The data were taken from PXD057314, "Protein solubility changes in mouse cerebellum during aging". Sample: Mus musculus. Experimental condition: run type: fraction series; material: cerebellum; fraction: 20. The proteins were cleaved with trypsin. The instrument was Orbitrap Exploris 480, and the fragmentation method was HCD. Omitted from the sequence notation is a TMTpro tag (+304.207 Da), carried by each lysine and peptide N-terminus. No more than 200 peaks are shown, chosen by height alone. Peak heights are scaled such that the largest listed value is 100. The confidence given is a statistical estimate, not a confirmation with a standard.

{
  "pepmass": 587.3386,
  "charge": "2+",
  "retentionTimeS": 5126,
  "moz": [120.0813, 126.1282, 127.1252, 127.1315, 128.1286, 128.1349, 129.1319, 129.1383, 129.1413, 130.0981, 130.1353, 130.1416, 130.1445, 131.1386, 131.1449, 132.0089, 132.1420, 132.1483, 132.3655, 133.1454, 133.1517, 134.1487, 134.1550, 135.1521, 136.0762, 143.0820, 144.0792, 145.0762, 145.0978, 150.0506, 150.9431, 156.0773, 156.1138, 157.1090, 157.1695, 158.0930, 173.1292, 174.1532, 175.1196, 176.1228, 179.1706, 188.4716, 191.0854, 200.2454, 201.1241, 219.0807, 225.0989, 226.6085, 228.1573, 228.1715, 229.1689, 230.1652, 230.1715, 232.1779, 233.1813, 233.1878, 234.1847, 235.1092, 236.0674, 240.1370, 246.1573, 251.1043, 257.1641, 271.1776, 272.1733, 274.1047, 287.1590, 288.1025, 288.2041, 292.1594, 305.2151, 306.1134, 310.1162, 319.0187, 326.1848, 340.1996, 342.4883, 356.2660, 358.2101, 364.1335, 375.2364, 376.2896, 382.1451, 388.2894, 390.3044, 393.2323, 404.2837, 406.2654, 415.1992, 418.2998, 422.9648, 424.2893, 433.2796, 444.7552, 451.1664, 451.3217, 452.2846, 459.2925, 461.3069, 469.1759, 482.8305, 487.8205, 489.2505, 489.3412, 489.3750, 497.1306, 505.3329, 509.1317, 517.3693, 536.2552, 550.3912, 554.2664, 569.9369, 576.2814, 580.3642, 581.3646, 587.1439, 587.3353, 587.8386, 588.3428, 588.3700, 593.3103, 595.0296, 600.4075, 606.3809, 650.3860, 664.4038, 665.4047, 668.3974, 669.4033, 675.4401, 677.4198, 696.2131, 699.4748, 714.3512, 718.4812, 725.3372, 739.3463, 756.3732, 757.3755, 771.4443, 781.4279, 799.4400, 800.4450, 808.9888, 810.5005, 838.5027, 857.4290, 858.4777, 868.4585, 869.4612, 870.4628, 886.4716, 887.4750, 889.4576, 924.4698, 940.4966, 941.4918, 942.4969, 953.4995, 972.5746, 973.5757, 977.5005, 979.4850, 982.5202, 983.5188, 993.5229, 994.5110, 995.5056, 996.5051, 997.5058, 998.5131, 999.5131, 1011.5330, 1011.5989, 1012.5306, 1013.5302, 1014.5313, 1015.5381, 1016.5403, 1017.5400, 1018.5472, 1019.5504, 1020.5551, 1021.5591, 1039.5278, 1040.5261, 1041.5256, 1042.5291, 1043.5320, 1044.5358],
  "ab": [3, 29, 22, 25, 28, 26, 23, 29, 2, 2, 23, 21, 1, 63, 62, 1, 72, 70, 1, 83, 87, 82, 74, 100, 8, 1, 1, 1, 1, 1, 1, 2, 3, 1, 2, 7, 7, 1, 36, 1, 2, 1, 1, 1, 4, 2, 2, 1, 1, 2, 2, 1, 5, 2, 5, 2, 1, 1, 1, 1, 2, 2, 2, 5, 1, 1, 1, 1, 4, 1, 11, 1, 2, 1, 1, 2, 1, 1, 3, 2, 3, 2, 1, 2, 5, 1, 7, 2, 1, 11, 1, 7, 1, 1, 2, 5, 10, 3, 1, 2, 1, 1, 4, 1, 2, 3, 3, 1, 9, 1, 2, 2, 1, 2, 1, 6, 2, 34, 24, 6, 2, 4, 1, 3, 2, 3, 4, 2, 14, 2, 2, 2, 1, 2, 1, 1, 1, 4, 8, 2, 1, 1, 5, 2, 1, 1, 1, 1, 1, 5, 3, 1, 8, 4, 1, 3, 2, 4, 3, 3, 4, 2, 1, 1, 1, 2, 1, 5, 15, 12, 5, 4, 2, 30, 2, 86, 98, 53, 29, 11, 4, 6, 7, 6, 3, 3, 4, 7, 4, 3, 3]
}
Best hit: IYSMSLR
Estimated probability: 99%
Modifications: only the fixed ones
Monoisotopic mass: 1172.6548 Da
Precursor mass error: +6.7 ppm
Backbone bonds with an ion: 6 of 6
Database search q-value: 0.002
Species: Mus musculus
Measured neutral mass: 1172.663 Da
Residues whose order the peaks leave open: none
Peak annotations: [(175.1196, "y1"), (288.2041, "y2"), (375.2364, "y3"), (593.3103, "y5"), (756.3732, "y6"), (418.2998, "b1"), (581.3646, "b2"), (668.3974, "b3"), (799.4400, "b4"), (886.4716, "b5"), (157.1090, "y1-H2O"), (158.0930, "y1-NH3"), (271.1776, "y2-NH3"), (358.2101, "y3-NH3"), (489.2505, "y4-NH3"), (576.2814, "y5-NH3"), (739.3463, "y6-NH3"), (650.3860, "b3-H2O"), (781.4279, "b4-H2O"), (868.4585, "b5-H2O"), (390.3044, "a1"), (771.4443, "a4"), (858.4777, "a5"), (587.3353, "precursor^2"), (288.1025, "internal SMS-H2O"), (306.1134, "internal SMS"), (364.1335, "internal YSM-H2O"), (382.1451, "internal YSM"), (469.1759, "internal YSMS"), (136.0762, "Y immonium"), (305.2151, "whole tag"), (126.1282, "reporter"), (127.1252, "reporter"), (127.1315, "reporter"), (128.1286, "reporter"), (128.1349, "reporter"), (129.1319, "reporter"), (129.1383, "reporter"), (129.1413, "reporter"), (130.1353, "reporter"), (130.1416, "reporter"), (130.1445, "reporter"), (131.1386, "reporter"), (131.1449, "reporter"), (132.1420, "reporter"), (132.1483, "reporter"), (133.1454, "reporter"), (133.1517, "reporter"), (134.1487, "reporter"), (134.1550, "reporter"), (135.1521, "reporter"), (176.1228, "y1 13C"), (587.8386, "precursor^2 13C"), (588.3428, "precursor^2 13C2"), (669.4033, "b3 13C"), (757.3755, "y6 13C"), (800.4450, "b4 13C"), (869.4612, "b5-H2O 13C"), (870.4628, "b5-H2O 13C2"), (887.4750, "b5 13C")]